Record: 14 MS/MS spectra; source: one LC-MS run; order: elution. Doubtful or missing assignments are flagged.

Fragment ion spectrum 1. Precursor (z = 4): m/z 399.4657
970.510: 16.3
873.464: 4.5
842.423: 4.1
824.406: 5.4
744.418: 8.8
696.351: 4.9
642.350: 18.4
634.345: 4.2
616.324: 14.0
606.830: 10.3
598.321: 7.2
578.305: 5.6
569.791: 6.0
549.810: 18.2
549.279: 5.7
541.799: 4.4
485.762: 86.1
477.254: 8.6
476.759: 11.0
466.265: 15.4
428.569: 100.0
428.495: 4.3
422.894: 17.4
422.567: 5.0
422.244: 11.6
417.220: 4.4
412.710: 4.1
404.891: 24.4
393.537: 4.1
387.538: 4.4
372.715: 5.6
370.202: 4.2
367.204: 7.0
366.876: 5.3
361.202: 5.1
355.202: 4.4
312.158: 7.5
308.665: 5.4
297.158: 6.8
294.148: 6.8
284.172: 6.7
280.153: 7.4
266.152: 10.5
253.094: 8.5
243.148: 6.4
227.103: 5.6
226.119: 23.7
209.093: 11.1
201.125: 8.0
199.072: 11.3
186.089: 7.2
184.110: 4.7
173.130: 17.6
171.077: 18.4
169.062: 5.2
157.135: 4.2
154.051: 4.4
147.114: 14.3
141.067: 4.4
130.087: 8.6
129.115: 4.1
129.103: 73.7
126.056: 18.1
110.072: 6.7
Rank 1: KFAMGEPTPYLVNK 40%
Peak annotations:
mz,ion
147.114,y1 +K
466.265,y8(2+)
129.103,y1-18
130.087,y1-17

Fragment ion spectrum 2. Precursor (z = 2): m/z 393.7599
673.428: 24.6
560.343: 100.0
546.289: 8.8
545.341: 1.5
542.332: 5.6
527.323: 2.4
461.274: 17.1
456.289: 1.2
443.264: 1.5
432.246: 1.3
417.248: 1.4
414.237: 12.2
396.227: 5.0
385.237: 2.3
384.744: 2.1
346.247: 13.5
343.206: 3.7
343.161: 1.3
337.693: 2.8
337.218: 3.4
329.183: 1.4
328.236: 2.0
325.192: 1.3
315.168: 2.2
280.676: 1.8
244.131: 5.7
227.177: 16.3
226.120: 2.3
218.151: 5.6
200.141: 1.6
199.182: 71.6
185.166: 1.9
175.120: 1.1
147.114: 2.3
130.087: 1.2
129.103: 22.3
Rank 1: LIVDKAK 98%
Mods: none | Formula: C36H67N9O10 | Share of listed intensity explained: 88%
Peak annotations:
mz,ion
147.114,y1 +K
218.151,y2 +A
346.247,y3 +K
461.274,y4 +D
560.343,y5 +V
280.676,y5(2+)
673.428,y6 +I
337.218,y6(2+)
227.177,b2 +LI
129.103,y1-18
130.087,y1-17
200.141,y2-18
328.236,y3-18
443.264,y4-18
542.332,y5-18
199.182,a2
244.131,internal DK
315.168,internal DKA
414.237,internal VDKA

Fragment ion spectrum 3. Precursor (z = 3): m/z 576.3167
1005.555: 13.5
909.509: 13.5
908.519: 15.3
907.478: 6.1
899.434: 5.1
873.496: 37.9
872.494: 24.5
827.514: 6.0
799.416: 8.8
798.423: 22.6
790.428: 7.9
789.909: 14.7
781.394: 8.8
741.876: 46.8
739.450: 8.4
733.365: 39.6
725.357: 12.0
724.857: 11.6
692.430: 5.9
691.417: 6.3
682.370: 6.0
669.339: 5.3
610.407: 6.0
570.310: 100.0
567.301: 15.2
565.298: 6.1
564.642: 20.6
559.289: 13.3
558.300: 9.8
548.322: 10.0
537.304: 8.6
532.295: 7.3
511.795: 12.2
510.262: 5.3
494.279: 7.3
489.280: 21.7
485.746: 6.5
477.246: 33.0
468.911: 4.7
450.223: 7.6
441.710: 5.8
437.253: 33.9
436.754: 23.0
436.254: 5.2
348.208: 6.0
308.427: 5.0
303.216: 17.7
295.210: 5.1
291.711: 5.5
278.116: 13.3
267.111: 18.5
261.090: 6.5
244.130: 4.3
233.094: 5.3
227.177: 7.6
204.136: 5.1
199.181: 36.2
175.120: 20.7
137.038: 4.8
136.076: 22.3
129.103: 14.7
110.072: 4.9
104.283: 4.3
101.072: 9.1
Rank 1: none found

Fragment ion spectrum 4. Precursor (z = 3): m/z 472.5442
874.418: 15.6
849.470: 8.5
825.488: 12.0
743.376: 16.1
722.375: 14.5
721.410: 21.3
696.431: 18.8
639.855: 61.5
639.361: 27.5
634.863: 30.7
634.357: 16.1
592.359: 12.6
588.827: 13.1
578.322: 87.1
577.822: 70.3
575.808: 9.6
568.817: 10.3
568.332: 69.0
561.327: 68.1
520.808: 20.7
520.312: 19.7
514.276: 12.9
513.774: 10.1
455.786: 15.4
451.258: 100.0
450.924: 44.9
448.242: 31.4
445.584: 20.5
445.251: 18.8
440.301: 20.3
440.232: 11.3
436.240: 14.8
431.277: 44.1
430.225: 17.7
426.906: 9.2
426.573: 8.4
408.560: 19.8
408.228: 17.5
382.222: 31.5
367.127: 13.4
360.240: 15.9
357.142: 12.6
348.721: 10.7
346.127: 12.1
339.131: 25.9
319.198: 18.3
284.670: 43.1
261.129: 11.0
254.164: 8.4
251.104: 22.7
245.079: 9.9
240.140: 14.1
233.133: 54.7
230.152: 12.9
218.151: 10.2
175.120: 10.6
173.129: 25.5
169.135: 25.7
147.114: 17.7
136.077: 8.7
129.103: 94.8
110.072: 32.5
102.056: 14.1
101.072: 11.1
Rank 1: DYDYHTTAHHR 45%
Peak annotations:
mz,ion
175.120,y1 +R
722.375,y6
430.225,y7(2+) +H
251.104,a2
110.072,Imm-H
136.077,Imm-Y

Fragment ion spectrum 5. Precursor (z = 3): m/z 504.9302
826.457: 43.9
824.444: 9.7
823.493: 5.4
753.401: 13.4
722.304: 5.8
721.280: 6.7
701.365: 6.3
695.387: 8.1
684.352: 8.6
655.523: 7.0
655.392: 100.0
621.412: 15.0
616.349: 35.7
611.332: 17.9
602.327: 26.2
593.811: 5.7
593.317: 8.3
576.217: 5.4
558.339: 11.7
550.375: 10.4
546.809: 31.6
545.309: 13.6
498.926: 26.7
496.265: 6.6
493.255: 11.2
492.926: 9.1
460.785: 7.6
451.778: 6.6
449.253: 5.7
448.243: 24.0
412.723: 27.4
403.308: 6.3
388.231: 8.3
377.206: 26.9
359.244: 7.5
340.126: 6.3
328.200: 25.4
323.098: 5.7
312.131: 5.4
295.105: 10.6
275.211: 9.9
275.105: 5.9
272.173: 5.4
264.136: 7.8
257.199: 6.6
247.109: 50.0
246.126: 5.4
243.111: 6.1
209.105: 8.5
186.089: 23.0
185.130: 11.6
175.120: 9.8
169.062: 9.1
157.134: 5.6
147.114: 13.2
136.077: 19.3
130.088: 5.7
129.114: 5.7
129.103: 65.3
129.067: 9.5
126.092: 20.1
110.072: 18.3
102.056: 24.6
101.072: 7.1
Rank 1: QYEGDEK[+42.0106]AFKKK 99%
Mods: acetylation on K7 | Formula: C68H105N17O22 | Share of listed intensity explained: 35%
Peak annotations:
mz,ion
147.114,y1 +K
275.211,y2 +K
403.308,y3 +K
550.375,y4 +F
621.412,y5 +A
460.785,y7(2+) +EK[+42.0106]
546.809,y9(2+) +GD
611.332,y10(2+) +E
129.103,y1-18
130.088,y1-17
257.199,y2-18
451.778,y7-18(2+)
602.327,y10-18(2+)
684.352,y11-17(2+)
275.105,b2-17
101.072,a1
264.136,a2
498.926,precursor-18(3+)
102.056,Imm-E
126.092,Imm-K(ac)-17
136.077,Imm-Y
Likely co-fragmented peptide: IAAHAADLAR, 2+, precursor 504.79. Ions: y1 175.120, b2 185.130, y3 359.244, y5 545.309, y6 616.349, y7 753.401, y8 824.444

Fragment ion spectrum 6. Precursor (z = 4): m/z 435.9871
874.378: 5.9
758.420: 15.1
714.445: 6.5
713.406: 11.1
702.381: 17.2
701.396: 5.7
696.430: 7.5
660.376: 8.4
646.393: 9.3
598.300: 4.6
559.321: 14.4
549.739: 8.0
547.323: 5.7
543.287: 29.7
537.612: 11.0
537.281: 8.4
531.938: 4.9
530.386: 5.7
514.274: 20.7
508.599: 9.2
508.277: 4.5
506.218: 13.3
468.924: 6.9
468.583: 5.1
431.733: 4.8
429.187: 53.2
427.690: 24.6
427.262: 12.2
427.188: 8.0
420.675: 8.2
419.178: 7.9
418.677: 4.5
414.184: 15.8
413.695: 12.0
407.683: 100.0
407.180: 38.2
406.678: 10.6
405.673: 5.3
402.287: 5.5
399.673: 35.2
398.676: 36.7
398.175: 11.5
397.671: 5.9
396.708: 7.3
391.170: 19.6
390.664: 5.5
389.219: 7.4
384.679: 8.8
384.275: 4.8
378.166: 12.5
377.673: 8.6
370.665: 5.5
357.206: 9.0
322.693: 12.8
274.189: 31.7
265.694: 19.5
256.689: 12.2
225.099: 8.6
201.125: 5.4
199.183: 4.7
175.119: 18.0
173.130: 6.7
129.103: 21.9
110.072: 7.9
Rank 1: unassigned

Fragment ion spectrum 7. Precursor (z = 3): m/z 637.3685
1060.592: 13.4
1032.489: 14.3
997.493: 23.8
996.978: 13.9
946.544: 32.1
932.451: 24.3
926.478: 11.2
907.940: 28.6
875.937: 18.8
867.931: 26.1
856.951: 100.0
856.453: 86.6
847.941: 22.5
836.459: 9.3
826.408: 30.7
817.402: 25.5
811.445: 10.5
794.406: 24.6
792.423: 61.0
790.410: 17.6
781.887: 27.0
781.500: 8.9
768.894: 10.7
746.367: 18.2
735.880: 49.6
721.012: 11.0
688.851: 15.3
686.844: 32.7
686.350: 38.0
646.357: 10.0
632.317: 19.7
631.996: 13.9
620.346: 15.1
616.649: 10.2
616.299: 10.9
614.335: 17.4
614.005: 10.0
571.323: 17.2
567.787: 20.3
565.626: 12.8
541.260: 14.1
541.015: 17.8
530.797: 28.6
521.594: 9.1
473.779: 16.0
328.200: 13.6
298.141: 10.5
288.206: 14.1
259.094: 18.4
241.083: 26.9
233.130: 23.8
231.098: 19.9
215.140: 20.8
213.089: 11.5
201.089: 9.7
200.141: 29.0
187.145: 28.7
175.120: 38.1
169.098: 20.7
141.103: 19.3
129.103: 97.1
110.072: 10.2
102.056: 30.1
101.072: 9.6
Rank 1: no peptide assigned

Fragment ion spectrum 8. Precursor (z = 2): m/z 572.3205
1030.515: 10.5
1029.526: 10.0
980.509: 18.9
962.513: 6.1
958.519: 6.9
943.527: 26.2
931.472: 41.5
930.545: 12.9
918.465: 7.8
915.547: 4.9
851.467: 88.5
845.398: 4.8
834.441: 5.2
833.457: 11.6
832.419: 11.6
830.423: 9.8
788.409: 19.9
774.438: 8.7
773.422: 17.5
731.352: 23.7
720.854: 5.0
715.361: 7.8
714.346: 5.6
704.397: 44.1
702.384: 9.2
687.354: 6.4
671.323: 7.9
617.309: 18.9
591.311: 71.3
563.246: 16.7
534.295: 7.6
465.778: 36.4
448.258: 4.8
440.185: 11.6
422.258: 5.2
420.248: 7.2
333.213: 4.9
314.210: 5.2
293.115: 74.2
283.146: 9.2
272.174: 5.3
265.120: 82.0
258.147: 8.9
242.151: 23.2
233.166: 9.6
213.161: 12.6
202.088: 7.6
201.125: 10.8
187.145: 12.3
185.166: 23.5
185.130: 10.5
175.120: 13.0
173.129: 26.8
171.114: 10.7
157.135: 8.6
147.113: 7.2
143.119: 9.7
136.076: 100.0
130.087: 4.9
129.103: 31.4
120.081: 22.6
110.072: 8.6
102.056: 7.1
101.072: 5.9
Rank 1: IVTVNPDMVR 85%
Mods: none | Formula: C49H86N14O15S | Share of listed intensity explained: 13%
Peak annotations:
mz,ion
175.120,y1 +R
617.309,y5
731.352,y6 +N
830.423,y7 +V
931.472,y8 +T
213.161,b2 +IV
314.210,b3 +T
185.166,a2
Likely co-fragmented peptide: YEFIGNSSVK, 2+, precursor 572.29. Ions: y1 147.113, b2 293.115, y3 333.213, y4 420.248, b3 440.185, y5 534.295, y6 591.311, y7 704.397, y8 851.467, y9 980.509

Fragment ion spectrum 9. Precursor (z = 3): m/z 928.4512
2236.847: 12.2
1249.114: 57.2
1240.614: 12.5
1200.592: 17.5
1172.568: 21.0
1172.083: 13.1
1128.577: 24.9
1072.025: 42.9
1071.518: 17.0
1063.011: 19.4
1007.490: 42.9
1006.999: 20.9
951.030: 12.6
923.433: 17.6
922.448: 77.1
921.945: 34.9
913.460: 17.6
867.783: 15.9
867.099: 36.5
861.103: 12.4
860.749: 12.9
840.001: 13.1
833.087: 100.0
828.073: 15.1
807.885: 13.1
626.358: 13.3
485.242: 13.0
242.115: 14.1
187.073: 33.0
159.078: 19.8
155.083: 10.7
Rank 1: no confident match

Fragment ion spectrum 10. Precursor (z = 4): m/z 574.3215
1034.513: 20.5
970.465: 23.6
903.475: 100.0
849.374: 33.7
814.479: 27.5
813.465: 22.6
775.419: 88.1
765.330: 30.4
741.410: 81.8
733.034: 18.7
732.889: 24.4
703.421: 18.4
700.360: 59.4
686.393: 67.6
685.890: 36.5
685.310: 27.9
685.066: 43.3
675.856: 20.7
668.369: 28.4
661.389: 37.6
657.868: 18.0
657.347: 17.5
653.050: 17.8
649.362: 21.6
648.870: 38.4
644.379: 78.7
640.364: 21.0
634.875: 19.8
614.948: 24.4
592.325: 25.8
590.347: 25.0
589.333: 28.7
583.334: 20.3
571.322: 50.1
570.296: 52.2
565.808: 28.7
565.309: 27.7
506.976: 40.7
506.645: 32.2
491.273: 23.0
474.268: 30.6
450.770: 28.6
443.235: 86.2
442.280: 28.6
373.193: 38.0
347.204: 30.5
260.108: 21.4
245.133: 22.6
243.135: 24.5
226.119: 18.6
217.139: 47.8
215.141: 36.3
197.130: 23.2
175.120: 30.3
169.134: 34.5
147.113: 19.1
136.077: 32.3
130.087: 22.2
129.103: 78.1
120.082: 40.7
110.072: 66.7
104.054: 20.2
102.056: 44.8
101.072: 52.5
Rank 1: not identified

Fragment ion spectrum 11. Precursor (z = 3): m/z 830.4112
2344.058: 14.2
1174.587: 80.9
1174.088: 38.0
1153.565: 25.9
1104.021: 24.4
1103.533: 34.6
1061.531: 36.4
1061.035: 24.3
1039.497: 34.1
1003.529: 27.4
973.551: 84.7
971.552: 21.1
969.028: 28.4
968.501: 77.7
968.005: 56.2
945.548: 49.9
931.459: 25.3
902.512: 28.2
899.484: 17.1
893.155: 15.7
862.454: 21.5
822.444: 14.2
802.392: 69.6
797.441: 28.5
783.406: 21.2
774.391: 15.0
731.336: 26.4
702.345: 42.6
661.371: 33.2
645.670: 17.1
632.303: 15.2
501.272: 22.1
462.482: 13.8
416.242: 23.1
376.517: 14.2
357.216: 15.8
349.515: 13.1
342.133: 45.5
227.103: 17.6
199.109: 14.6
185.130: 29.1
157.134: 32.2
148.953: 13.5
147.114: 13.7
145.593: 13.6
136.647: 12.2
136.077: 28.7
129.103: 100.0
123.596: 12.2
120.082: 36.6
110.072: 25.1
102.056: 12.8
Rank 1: no confident match

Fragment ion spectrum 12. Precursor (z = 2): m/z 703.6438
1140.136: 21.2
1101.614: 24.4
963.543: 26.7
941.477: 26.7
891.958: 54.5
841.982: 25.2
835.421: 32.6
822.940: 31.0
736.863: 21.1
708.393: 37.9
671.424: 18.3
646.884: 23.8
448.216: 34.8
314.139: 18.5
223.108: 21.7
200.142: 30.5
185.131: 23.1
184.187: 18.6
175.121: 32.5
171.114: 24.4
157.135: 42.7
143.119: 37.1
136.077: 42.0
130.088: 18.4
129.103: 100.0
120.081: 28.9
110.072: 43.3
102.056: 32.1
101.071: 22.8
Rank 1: no confident match

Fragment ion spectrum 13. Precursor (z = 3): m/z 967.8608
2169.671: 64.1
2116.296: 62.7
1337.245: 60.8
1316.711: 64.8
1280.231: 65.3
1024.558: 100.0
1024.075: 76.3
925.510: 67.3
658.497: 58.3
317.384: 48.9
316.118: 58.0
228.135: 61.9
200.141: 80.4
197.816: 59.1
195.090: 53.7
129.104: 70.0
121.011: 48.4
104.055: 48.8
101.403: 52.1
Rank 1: no peptide assigned

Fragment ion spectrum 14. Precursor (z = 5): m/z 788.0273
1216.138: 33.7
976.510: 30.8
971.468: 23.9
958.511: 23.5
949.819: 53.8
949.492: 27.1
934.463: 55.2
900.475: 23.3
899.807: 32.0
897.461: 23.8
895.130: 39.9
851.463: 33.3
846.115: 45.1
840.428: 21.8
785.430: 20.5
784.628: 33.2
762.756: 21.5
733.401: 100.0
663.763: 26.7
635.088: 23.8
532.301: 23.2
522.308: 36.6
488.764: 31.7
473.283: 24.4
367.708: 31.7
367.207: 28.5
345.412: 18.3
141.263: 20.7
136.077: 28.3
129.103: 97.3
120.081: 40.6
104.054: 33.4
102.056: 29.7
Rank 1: no confident match

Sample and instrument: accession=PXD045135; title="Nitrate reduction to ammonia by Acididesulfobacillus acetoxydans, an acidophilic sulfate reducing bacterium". Taxon: Acididesulfobacillus acetoxydans. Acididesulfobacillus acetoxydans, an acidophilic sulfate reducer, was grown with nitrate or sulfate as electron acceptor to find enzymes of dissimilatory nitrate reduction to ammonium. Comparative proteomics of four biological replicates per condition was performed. Sample conditions: strain: DSM 29876; material: cells; medium: anoxic basal medium with glycerol and yeast extract; time: mid-exponential phase; treatment: sulfate as electron acceptor (20 mM sulfate). Proteins were cut into peptides with trypsin. Instrument and fragmentation method: Orbitrap Exploris 480, HCD.